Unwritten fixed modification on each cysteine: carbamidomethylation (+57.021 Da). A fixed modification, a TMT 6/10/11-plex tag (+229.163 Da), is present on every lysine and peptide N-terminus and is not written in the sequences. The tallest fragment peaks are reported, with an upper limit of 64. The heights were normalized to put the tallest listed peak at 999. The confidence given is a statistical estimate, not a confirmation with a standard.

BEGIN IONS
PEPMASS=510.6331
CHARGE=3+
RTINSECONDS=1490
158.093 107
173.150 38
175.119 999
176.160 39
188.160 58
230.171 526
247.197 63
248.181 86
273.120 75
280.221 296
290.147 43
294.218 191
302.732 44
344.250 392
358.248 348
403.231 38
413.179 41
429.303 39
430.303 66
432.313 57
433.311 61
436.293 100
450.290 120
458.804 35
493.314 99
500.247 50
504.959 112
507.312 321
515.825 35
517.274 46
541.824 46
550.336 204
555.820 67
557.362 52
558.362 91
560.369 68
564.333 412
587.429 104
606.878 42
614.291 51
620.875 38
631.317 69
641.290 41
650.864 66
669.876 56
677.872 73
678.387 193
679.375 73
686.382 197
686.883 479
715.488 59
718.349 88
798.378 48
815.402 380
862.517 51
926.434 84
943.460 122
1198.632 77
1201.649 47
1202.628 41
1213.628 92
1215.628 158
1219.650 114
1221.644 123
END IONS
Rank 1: KQPSNNLDR 99%
Mods: only the fixed ones | Cleavages seen: 8 of 8 | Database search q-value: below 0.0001 | Measured neutral mass: 1528.877 Da | Residues the ladder does not order: none
Interpreted peaks:
y1-NH3 158.093
y1 175.119
tag ion 230.171
y2-NH3 273.120
y2 290.147
b1^2 294.218
b2^2 358.248
y3 403.231
internal PSNN 413.179
b4^2 450.290
y4-NH3 500.247
prec-NH3^3 504.959
b5^2 507.312
y4 517.274
b6-NH3^2 555.820
b6^2 564.333
b1 587.429
y5-NH3 614.291
b7^2 620.875
y5 631.317
internal PSNNLD 641.290
b8-NH3^2 669.876
b8^2 678.387
b2 715.488
y6 718.349
y7-NH3 798.378
y7 815.402
y8-NH3 926.434
y8 943.460

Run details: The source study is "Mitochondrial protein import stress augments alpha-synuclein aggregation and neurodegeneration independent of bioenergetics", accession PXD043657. Source species: Mus musculus. Experimental condition: material: spinal cord, Triton X-100 insoluble fraction; extract: 0.5% Triton X-100 insoluble fraction. Protease: trypsin. Source instrument: Orbitrap Fusion Lumos.